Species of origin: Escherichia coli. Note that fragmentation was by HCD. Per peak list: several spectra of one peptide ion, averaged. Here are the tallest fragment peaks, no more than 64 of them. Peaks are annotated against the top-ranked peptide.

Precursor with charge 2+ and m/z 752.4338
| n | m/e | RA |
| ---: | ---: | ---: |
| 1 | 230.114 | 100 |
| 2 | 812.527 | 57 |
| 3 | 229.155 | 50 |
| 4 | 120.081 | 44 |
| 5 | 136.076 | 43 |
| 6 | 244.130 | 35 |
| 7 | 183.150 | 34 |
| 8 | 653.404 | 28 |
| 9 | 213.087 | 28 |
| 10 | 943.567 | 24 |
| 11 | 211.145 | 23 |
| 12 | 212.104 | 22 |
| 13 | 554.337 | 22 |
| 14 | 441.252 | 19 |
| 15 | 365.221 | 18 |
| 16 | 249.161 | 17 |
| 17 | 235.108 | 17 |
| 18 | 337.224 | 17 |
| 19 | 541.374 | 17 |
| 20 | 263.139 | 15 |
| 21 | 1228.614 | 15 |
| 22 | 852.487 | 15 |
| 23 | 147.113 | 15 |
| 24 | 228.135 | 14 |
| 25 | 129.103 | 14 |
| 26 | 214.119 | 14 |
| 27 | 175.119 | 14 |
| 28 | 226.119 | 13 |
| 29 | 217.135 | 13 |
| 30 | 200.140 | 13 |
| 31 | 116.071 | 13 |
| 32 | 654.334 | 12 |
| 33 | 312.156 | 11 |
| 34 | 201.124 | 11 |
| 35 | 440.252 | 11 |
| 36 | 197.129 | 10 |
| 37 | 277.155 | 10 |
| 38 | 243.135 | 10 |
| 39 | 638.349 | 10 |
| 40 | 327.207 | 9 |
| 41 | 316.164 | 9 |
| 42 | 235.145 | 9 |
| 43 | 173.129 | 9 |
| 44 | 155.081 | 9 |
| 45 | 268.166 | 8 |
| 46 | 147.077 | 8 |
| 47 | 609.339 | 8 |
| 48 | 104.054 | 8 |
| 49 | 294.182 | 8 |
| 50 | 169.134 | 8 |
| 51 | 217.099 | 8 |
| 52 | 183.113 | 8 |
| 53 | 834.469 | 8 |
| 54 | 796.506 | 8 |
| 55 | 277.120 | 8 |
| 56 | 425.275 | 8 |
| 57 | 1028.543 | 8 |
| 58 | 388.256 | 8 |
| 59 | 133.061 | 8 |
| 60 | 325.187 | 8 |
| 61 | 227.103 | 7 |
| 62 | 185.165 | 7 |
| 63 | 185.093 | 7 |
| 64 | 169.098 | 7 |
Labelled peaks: 147.113 y1; 388.256 y3; 812.527 y7; 943.567 y8; 235.108 b2; 129.103 y1-H2O; 217.099 b2-H2O; 316.164 b3-H2O; 104.054 immonium M; 120.081 immonium F
Putative peptide: FSVNLMPLTLLQK (0.90)
Elemental formula: C70H118N16O18S
Calculated mass: 1502.8531 Da
Cleavages seen: 5 of 12
Species: Escherichia coli
Stretches of unproven order: F1-S2, V3-L5, P7-L10, L11-Q12